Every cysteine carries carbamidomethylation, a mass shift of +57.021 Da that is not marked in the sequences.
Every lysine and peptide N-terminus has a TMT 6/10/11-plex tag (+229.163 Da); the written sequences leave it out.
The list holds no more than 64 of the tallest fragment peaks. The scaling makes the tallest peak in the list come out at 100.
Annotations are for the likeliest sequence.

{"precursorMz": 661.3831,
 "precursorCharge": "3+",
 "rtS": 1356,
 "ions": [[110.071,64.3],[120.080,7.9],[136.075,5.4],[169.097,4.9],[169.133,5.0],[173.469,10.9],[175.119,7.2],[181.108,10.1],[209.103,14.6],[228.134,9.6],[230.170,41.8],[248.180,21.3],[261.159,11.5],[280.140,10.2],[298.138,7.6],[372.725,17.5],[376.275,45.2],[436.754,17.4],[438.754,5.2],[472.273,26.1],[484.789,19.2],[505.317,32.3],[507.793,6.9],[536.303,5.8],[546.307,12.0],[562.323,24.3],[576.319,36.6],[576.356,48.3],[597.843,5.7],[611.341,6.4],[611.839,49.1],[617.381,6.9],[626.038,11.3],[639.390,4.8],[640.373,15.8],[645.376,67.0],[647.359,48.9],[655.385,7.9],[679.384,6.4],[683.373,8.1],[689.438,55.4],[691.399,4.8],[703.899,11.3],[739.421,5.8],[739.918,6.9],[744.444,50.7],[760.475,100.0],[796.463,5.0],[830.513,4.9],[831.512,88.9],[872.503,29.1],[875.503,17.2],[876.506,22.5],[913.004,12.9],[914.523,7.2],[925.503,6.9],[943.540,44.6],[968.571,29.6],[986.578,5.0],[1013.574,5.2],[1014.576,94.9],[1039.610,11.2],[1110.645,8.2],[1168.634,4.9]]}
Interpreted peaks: 376.275 = y1 +K, 505.317 = y2 +E, 576.356 = y3 +A, 689.438 = y4 +L, 760.475 = y5 +A, 831.512 = y6 +A, 968.571 = y7 +H, 484.789 = y7^2+, 1039.610 = y8 +A, 1110.645 = y9 +A, 546.307 = b4, 645.376 = b5 +V, 744.444 = b6 +V, 872.503 = b7 +Q, 943.540 = b8 +A, 1014.576 = b9 +A, 576.319 = b10^2+ +H, 611.839 = b11^2+ +A, 647.359 = b12^2+ +A, 703.899 = b13^2+ +L, 739.421 = b14^2+ +A, 611.341 = y10-17^2+, 617.381 = a5, 986.578 = a9, 655.385 = precursor-18^3+, 181.108 = int. AH-28, 209.103 = int. AH, 228.134 = int. VQ, 280.140 = int. AAH, 110.071 = imm(H), 230.170 = cleaved tag, 739.918 = b14^2+ M+1
Peptide matches:
1. ATGSVVQAAHAALAEK: 0.99
Modified residues: only the fixed ones
Elemental formula: C81[13C]8H150N22[15N]2O26
Calculated monoisotopic mass: 1981.1362 Da
Error: -4.4 ppm
Bond coverage: 12 of 15
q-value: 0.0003

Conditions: Sample species: Thermochaetoides thermophila. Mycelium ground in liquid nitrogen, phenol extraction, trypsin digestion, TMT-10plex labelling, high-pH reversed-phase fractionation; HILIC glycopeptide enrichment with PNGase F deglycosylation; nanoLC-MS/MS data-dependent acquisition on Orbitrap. The sample: strain: CGMCC 3.17990; material: mycelium; medium: CCM medium; time: 3 days growth; temperature: 30, 50 and 55 °C mixed in one TMT set; fraction: 12. Enzyme used for proteolysis: trypsin. Acquired on Q Exactive Plus with HCD.